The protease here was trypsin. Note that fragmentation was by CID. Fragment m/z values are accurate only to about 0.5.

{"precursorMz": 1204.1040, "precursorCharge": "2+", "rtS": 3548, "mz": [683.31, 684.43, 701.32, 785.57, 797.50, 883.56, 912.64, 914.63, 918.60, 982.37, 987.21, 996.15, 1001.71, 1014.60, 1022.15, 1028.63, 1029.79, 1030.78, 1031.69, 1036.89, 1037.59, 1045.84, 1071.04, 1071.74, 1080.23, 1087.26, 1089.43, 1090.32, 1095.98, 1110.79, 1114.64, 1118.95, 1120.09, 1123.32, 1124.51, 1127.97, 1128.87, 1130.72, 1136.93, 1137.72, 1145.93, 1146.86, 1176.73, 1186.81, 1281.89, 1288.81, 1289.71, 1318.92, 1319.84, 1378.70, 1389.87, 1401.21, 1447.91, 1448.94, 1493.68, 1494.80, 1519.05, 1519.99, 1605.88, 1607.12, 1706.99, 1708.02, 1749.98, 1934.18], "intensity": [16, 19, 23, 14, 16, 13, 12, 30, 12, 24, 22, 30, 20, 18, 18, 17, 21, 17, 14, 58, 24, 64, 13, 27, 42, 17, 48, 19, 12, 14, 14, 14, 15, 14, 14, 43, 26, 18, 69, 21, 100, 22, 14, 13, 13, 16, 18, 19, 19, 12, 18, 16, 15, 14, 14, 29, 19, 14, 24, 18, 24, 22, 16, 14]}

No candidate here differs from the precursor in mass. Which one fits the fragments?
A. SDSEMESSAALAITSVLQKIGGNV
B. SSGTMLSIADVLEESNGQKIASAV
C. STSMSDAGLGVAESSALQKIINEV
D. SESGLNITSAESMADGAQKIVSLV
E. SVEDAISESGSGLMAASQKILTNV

D - SESGLNITSAESMADGAQKIVSLV.

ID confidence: high
Labelled peaks:
- b23++, 1145.93
- b21++, 1045.84
- b11, 1089.43
- b22-H2O++, 1080.23
- y9, 914.63
- y16, 1605.88
- y17, 1706.99
- b7, 701.32
- y17 isotope, 1708.02
- y10, 1029.79
- y13 isotope, 1319.84
- y15, 1519.05
- b7-NH3, 684.43
- b11 isotope, 1090.32
- y13, 1318.92
- b13-H2O, 1289.71
- y10 isotope, 1030.78
- b7-H2O, 683.31
- b18, 1749.98
- y14, 1447.91
- b12, 1176.73
- b15, 1493.68
- y15 isotope, 1519.99
- b8-NH3, 785.57
- y19, 1934.18
- y14 isotope, 1448.94
- b14, 1378.70